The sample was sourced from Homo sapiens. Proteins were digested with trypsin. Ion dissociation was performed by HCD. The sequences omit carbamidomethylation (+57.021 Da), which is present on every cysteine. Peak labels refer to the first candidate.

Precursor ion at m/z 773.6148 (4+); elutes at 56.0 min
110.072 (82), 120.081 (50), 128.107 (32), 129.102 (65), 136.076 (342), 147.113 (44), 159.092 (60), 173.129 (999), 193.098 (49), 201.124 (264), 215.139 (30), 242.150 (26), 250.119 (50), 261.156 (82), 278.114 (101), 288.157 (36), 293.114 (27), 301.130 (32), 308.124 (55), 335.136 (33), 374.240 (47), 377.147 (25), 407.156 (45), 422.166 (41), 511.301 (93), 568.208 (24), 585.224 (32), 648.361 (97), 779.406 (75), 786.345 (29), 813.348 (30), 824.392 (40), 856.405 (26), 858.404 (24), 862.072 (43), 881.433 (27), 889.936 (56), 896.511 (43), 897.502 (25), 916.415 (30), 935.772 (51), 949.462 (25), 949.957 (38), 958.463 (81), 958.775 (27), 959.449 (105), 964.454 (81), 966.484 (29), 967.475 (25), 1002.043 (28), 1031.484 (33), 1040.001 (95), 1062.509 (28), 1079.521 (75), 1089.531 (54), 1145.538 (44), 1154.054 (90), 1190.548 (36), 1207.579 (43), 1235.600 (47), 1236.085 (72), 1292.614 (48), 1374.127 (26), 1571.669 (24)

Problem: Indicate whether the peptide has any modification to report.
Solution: Nope.

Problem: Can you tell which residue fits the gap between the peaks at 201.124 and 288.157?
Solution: Spacing 87.033 -> serine (S), residue mass 87.032.

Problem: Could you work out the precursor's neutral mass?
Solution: 3090.430 Da, i.e. (m/z − 1.00728) × 4.

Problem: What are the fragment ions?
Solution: 147.11 = y1, 261.16 = y2, 374.24 = y3, 511.30 = y4, 648.36 = y5, 779.41 = y6, 1079.52 = y8, 1207.58 = y9, 889.94 = y14^2+, 958.46 = y15^2+, 1040.00 = y16^2+, 1089.53 = y17^2+, 1154.05 = y18^2+, 1235.60 = y19^2+, 1292.61 = y20^2+, 862.07 = y20^3+, 1374.13 = y21^2+, 916.42 = y21^3+, 964.45 = y23^3+, 201.12 = b2, 288.16 = b3, 129.10 = y1-18, 1062.51 = y8-17, 1190.55 = y9-17, 881.43 = y14-17^2+, 949.46 = y15-18^2+, 949.96 = y15-17^2+, 1031.48 = y16-17^2+, 1145.54 = y18-17^2+, 813.35 = b14-17^2+, 173.13 = a2, 242.15 = int. IQ, 250.12 = int. YN-28, 278.11 = int. YN, 293.11 = int. YE, 301.13 = int. YH, 308.12 = int. SGY, 335.14 = int. GYN, 407.16 = int. NYE, 422.17 = int. SGYN, 110.07 = imm H, 136.08 = imm Y, 159.09 = imm W

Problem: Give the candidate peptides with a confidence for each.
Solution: SLSGYNYEVYHSLEEIQNWMHHLNK - almost certain

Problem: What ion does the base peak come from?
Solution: The annotation at m/z 173.129 is a2, which stands for the first 2 residues (SL), charge 1+, minus CO.